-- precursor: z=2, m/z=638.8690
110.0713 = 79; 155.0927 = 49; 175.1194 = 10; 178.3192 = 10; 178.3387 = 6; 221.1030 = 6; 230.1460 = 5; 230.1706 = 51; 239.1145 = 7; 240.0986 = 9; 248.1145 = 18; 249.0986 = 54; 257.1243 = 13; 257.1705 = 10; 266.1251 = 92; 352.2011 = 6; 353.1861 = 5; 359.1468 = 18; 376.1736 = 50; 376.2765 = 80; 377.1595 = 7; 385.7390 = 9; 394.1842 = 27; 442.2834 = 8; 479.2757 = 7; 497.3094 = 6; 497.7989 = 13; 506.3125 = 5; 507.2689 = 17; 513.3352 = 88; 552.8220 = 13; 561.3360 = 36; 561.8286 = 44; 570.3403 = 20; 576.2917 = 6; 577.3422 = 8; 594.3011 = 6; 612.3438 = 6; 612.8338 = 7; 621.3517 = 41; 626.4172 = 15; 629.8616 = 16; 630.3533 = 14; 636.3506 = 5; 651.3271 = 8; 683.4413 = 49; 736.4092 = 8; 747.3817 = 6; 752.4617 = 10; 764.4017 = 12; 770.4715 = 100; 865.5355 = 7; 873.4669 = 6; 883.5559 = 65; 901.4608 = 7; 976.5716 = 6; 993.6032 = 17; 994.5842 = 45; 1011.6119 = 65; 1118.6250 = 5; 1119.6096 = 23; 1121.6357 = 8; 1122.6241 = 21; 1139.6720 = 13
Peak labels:
y1: 376.28
y2: 513.34
y3: 626.42
y4: 683.44
y5: 770.47
y5²⁺: 385.74
y6: 883.56
y6²⁺: 442.28
y7: 1011.61
y7²⁺: 506.31
y8: 1139.67
y8²⁺: 570.34
b2: 266.13
b3: 394.18
b4: 507.27
b5: 594.30
b6: 651.33
b7: 764.40
b8: 901.46
y5-H2O: 752.46
y7-H2O: 993.60
y7-NH3: 994.58
y7-H2O²⁺: 497.31
y7-NH3²⁺: 497.80
y8-H2O²⁺: 561.34
y8-NH3²⁺: 561.83
b2-H2O: 248.11
b2-NH3: 249.10
b3-H2O: 376.17
b3-NH3: 377.16
b5-H2O: 576.29
b7-NH3: 747.38
a4: 479.28
a7: 736.41
a8: 873.47
p-H2O²⁺: 629.86
p-NH3²⁺: 630.35
int(QQ): 257.12
H immonium: 110.07
intact tag: 230.17
Assignment: HQQLSGLHK[TMT6plex]
P(correct): 99%
Runners-up: none
Calculated mass: 1275.7251 Da | Mass error: -1.3 ppm | Bonds covered: 8 of 8 | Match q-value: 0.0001 | From protein: RNA-binding protein 10 (RBM10, P98175) | Species: Homo sapiens | Precursor neutral mass: 1275.723 Da | Residues the ladder does not order: none

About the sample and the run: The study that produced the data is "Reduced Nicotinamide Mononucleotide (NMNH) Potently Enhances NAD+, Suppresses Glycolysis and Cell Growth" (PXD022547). Sample source (organism): Homo sapiens. Proteolysis: trypsin. MS2 spectra: HCD, acquired on Orbitrap Fusion Lumos.